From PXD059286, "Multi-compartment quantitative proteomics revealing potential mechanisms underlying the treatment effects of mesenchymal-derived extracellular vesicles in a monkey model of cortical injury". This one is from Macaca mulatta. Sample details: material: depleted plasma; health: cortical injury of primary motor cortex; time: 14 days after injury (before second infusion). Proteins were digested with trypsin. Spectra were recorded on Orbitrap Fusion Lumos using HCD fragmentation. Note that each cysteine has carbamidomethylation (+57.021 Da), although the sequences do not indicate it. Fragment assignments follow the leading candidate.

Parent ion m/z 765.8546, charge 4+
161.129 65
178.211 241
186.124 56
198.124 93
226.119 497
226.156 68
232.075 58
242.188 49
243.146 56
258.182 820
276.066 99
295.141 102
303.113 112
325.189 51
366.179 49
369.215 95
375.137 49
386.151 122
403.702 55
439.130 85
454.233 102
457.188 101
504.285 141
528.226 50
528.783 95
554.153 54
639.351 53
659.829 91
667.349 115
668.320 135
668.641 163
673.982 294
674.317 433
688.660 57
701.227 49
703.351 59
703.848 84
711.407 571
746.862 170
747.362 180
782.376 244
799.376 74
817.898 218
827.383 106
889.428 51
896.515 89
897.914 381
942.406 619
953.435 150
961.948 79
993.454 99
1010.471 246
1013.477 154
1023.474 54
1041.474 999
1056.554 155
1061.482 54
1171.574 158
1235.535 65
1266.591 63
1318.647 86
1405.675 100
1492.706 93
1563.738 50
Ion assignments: no ion series assigned
Sequence: no peptide assigned